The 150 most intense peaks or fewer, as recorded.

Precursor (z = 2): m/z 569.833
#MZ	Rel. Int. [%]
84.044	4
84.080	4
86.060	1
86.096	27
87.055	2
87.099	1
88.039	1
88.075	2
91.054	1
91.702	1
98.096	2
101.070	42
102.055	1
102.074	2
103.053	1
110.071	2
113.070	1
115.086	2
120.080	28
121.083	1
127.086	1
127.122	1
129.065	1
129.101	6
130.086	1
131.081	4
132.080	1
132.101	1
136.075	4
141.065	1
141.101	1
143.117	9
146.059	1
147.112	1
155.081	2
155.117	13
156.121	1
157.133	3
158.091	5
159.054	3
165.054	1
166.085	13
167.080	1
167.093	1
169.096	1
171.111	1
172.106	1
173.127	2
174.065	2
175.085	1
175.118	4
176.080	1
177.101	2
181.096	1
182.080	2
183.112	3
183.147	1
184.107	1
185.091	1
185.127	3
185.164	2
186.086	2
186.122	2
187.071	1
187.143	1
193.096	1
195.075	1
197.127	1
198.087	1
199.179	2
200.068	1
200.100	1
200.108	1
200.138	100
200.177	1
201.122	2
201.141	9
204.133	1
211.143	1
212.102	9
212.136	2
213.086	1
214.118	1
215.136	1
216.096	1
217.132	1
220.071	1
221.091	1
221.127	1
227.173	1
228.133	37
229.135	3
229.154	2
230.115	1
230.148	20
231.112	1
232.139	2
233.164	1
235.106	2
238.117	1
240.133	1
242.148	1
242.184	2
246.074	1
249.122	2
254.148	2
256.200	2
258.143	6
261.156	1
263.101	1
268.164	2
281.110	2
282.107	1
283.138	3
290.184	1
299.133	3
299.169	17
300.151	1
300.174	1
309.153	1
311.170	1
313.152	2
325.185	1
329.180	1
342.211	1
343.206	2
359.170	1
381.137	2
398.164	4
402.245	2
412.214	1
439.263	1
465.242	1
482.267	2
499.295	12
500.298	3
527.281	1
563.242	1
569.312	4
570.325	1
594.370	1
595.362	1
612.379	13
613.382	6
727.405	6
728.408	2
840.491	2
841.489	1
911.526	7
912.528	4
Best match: (cam)-AVAIDLPGLGR, probability 0.70
Interpreted peaks:
mz,ion
86.096,immonium L/I
87.099,immonium L/I M+1
88.039,immonium D
101.070,a1
102.074,a1 M+1
127.086,int(PG-CO)
129.065,b1
143.117,int(VA-CO)
155.081,int(PG)
157.133,int(AI-CO)
158.091,y1-NH3
171.111,int(VA)
175.118,y1
183.147,int(LP-CO)
185.127,int(AI)
200.138,a2
201.141,a2 M+1
211.143,int(LP)
228.133,b2
229.135,b2 M+1
232.139,y2
268.164,int(LPG)
299.169,b3
300.151,int(AID)
300.174,b3 M+1
325.185,int(PGLG)
402.245,y4
482.267,y5-NH3
499.295,y5
500.298,y5 M+1
527.281,b5
612.379,y6
613.382,y6 M+1
727.405,y7
728.408,y7 M+1
840.491,y8
841.489,y8 M+1
911.526,y9
912.528,y9 M+1

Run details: Cleavage enzyme: trypsin. Fragmentation used: HCD.